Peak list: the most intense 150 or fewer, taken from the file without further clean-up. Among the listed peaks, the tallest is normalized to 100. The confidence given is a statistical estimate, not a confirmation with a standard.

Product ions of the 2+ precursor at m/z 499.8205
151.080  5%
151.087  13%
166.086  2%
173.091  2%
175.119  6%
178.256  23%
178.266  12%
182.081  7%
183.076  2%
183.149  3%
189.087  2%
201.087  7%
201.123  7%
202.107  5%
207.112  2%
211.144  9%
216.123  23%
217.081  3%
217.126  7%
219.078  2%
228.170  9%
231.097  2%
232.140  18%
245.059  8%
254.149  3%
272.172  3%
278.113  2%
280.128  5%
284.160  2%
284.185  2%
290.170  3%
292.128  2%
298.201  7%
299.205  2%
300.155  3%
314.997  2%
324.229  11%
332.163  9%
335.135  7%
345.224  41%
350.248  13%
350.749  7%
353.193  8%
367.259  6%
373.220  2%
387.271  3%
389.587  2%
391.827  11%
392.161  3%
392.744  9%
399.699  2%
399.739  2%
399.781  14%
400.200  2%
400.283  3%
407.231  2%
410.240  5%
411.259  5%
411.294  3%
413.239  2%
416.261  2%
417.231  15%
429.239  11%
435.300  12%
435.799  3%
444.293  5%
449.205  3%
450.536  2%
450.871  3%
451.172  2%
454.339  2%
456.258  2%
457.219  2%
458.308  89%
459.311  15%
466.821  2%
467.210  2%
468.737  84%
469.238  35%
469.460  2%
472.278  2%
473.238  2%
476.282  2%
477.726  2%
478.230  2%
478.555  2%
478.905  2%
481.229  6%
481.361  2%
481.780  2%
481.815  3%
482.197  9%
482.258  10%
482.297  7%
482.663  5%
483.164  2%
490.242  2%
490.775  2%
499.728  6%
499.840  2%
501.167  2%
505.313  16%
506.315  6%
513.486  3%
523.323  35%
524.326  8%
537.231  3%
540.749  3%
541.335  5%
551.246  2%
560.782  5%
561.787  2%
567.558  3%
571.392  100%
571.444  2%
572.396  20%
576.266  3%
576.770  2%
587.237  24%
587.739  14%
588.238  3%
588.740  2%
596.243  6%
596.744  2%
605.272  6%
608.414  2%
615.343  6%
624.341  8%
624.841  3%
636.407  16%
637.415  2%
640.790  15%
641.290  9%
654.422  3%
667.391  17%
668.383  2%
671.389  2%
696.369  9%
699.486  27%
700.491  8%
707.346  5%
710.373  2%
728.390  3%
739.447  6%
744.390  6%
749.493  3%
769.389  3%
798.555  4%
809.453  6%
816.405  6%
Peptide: EAVKLIIGR (confidence 0.99)
Chemical formula: C45H83N13O12
Mass error: -2.0 ppm
Matched intensity: 40%
Bonds covered: 8 of 8
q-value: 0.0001
Protein: Tudor and KH domain-containing protein (TDRKH, Q9Y2W6)
Location: 62-70
Species: Homo sapiens
Order not fixed by the main ion series: none
Explained peaks: y1 +R = 175.119; y2 +G = 232.140; y3 +I = 345.224; y4 +I = 458.308; y5 +L = 571.392; y6 +K = 699.486; y6++ = 350.248; y7 +V = 798.555; y7++ = 399.781; y8++ +A = 435.300; b2 +EA = 201.087; b3 +V = 300.155; b5 +KL = 541.335; b6 +I = 654.422; b2-H2O = 183.076; b4-H2O = 410.240; b5-H2O = 523.323; b6-H2O = 636.407; b7-H2O = 749.493; a2 = 173.091; VK internal = 228.170; AVK internal = 299.205; VKLI internal = 454.339; y6++ M+1 = 350.749; y7++ M+1 = 400.283; y8++ M+1 = 435.799; y4 M+1 = 459.311; b5-H2O M+1 = 524.326; y5 M+1 = 572.396; b6-H2O M+1 = 637.415; y6 M+1 = 700.491

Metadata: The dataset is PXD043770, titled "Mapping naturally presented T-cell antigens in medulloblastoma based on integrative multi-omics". The sample was obtained from Homo sapiens. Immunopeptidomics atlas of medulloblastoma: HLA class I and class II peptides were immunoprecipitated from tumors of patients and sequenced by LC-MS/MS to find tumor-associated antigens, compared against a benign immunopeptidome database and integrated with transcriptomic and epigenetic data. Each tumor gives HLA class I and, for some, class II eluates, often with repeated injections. Conditions of this sample: material: brain tumor tissue; clinical group: medulloblastoma; extract: HLA class I immunoprecipitation (W6/32). Enzyme field: none; sample not digested. Mass spectrometer Orbitrap Fusion Lumos, fragmentation CID.